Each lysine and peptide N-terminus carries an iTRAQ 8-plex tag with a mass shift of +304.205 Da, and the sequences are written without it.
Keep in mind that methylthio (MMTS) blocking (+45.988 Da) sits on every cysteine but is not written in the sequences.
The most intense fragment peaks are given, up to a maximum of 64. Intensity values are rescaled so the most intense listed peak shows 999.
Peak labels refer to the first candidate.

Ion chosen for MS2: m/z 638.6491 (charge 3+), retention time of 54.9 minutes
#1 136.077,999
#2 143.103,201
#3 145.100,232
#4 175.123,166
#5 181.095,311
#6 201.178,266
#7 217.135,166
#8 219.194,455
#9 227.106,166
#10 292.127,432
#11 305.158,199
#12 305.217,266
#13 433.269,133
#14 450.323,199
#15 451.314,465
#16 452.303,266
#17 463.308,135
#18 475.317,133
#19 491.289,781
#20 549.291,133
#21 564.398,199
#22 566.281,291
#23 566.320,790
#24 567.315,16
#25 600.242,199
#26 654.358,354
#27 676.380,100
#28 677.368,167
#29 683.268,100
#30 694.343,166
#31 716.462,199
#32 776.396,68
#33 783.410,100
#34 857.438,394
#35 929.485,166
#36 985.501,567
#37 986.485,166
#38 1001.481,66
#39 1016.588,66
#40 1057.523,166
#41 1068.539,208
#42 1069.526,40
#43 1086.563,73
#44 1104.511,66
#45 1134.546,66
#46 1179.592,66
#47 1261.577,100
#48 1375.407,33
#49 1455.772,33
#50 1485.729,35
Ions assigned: 175.123 y1, 566.320 y4, 857.438 y6, 985.501 y8, 491.289 b1, 654.358 b2, 986.485 b5, 1057.523 b6, 305.158 y2-NH3, 549.291 y4-NH3, 1068.539 y9-CH4SO, 463.308 a1, 136.077 imm. Y, 305.217 intact tag
Proposed peptide: WYQM[Oxidation]GAYQPFFR (confidence 0.90)
Modifications: oxidation on M4 | Monoisotopic mass: 1912.9237 Da | Mass error: +0.9 ppm | Intensity explained: 48% | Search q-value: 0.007 | Source protein: Neutral alpha-glucosidase AB (GANAB, Q14697) | Species: Homo sapiens | Stretches of unproven order: Q3-M4, Y7-Q8, P9-F11

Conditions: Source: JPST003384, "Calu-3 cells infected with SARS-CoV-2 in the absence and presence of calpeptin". The sample was sourced from Homo sapiens. Conditions of this sample: strain: Calu-3; material: cells. Proteins were subjected to digestion with trypsin. Mass spectrometer: TripleTOF 5600.